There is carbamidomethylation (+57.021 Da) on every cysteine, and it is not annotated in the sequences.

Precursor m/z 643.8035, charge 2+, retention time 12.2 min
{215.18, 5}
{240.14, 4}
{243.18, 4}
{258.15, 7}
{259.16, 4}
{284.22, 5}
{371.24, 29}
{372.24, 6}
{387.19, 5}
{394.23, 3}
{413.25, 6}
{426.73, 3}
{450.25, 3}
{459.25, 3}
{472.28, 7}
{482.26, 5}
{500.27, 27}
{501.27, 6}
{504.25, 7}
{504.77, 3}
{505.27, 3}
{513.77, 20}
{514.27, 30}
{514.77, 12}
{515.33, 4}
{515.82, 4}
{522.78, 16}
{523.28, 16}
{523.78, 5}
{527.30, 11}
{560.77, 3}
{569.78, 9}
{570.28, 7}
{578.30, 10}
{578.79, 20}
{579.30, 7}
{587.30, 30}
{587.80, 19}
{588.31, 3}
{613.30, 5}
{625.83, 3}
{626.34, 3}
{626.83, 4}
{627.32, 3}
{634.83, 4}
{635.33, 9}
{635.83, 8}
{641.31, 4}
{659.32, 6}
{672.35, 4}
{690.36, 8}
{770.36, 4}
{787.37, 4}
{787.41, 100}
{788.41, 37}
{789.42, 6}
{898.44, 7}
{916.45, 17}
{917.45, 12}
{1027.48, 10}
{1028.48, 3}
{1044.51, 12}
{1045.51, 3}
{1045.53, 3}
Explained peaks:
284.22 y2
413.25 y3
527.30 y4
690.36 y5
787.41 y6
394.23 y6^2
916.45 y7
1044.51 y8
522.78 y8^2
587.30 y9^2
243.18 b2
371.24 b3
500.27 b4
672.35 y5-H2O
770.36 y6-NH3
898.44 y7-H2O
1027.48 y8-NH3
513.77 y8-H2O^2
578.30 y9-H2O^2
482.26 b4-H2O
215.18 a2
472.28 a4
634.83 precursor-H2O^2
372.24 b3 isotope
501.27 b4 isotope
788.41 y6 isotope
917.45 y7 isotope
1028.48 y8-NH3 isotope
1045.51 y8 isotope
Rank 1: IEQEPYNEHK, 0.99
Precursor mass error: -1.1 ppm; Explained intensity: 63%; Cleavages seen: 8 of 9; Protein match: ATP-dependent bile acid permease (YBT1, P32386); Location: 1359-1368; Neutral mass: 1285.592 Da; Specificity: one end was not made by the enzyme; Residues whose order the peaks leave open: H9-K10

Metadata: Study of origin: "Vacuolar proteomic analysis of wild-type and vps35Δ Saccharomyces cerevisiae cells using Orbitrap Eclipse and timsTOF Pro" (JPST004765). Derived from Saccharomyces cerevisiae. Recorded for this sample: strain: BY4741; material: isolated vacuoles; genotype: vps35 deletion; time: stationary phase. For digestion, trypsin was used. Fragment masses are of low resolution, good to about 0.5 m/z.